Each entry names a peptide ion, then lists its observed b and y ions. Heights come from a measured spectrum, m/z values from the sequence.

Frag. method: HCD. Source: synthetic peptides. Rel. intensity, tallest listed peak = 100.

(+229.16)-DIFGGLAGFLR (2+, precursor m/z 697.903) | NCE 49
345.197 Th / 100 = b1
175.119 Th / 60 = y1
719.393 Th / 30 = b5
458.281 Th / 19 = b2
832.477 Th / 12 = b6
1050.609 Th / 8 = y10
605.350 Th / 7 = b3
662.371 Th / 7 = b4
288.203 Th / 6 = y2
790.457 Th / 5 = y8
903.514 Th / 5 = b7
937.525 Th / 5 = y9
960.535 Th / 5 = b8
492.293 Th / 3 = y4
563.330 Th / 3 = y5
435.271 Th / 2 = y3
733.436 Th / 2 = y7
676.414 Th / 1 = y6

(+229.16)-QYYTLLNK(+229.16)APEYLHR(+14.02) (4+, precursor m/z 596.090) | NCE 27
828.436 Th / 100 = y6
742.433 Th / 71 = y10++
685.891 Th / 70 = y9++
495.291 Th / 64 = y10+++
414.722 Th / 54 = y6++
785.403 Th / 54 = b4
899.473 Th / 51 = y7
898.487 Th / 47 = b5
777.458 Th / 30 = b9++
521.292 Th / 27 = b2
450.240 Th / 22 = y7++
684.355 Th / 18 = b3
741.940 Th / 17 = b8++
628.869 Th / 15 = y8++
602.341 Th / 13 = y4
798.975 Th / 12 = y11++
731.383 Th / 9 = y5
358.229 Th / 7 = b1
439.278 Th / 7 = y3
849.499 Th / 7 = y12++
189.135 Th / 6 = y1
326.194 Th / 6 = y2
532.986 Th / 3 = y11+++
1011.571 Th / 3 = b6
1012.562 Th / 3 = y14++
301.674 Th / 2 = y4++
457.596 Th / 2 = y9+++
890.506 Th / 1 = b11++

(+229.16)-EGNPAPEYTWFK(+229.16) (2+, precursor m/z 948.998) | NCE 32
1199.630 Th / 100 = y7
530.277 Th / 93 = b3
698.367 Th / 83 = b5
1367.720 Th / 62 = y9
376.276 Th / 54 = y1
523.344 Th / 35 = y2
709.423 Th / 31 = y3
359.213 Th / 25 = b1
810.471 Th / 25 = y4
973.534 Th / 19 = y5
627.330 Th / 17 = b4
924.462 Th / 17 = b7
1188.573 Th / 17 = b9
1521.721 Th / 17 = b11
1087.526 Th / 14 = b8
1538.784 Th / 14 = y11
416.234 Th / 12 = b2
1374.653 Th / 10 = b10
600.319 Th / 8 = y7++
1270.667 Th / 6 = y8
1102.577 Th / 5 = y6

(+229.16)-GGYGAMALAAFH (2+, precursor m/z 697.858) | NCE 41
156.077 Th / 100 = y1
837.413 Th / 45 = b7
635.335 Th / 37 = b5
766.376 Th / 30 = b6
950.497 Th / 16 = b8
303.145 Th / 15 = y2
1021.534 Th / 12 = b9
564.298 Th / 8 = b4
507.276 Th / 5 = b3
1092.571 Th / 5 = b10
344.213 Th / 2 = b2
374.182 Th / 2 = y3
287.192 Th / 1 = b1
445.219 Th / 1 = y4

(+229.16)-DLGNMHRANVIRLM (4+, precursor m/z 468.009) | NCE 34
555.322 Th / 100 = y9++
345.197 Th / 54 = b1
515.303 Th / 47 = b3
629.346 Th / 45 = b4
532.328 Th / 39 = y4
620.842 Th / 37 = y10++
458.281 Th / 34 = b2
486.792 Th / 30 = y8++
419.243 Th / 19 = y3
150.058 Th / 17 = y1
619.817 Th / 14 = b9++
677.863 Th / 14 = y11++
370.550 Th / 12 = y9+++
414.230 Th / 8 = y10+++
706.374 Th / 8 = y12++
351.854 Th / 6 = b7+++
413.547 Th / 6 = b9+++
631.396 Th / 6 = y5
452.245 Th / 5 = y11+++
669.351 Th / 5 = b10++
760.386 Th / 5 = b5
816.476 Th / 5 = y7
745.439 Th / 4 = y6
263.142 Th / 3 = y2
375.533 Th / 3 = b8+++
446.570 Th / 3 = b10+++
527.277 Th / 2 = b7++
762.916 Th / 2 = y13++

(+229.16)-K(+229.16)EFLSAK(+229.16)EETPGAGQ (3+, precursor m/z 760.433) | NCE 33
429.209 Th / 100 = y5
926.045 Th / 74 = b10++
875.521 Th / 53 = b9++
147.076 Th / 29 = y1
204.098 Th / 27 = y2
1038.601 Th / 17 = b13++
432.273 Th / 16 = b3++
746.479 Th / 16 = b7++
1003.082 Th / 16 = b12++
530.257 Th / 15 = y6
811.000 Th / 15 = b8++
1067.112 Th / 15 = b14++
358.739 Th / 14 = b2++
488.815 Th / 14 = b4++
532.331 Th / 10 = b5++
275.135 Th / 7 = y3
332.156 Th / 4 = y4
567.850 Th / 4 = b6++
587.428 Th / 4 = b1
294.218 Th / 3 = b1++
716.471 Th / 3 = b2
863.539 Th / 3 = b3
976.623 Th / 2 = b4
1134.692 Th / 2 = b6
1145.600 Th / 2 = y9
1303.669 Th / 2 = y11
1216.637 Th / 1 = y10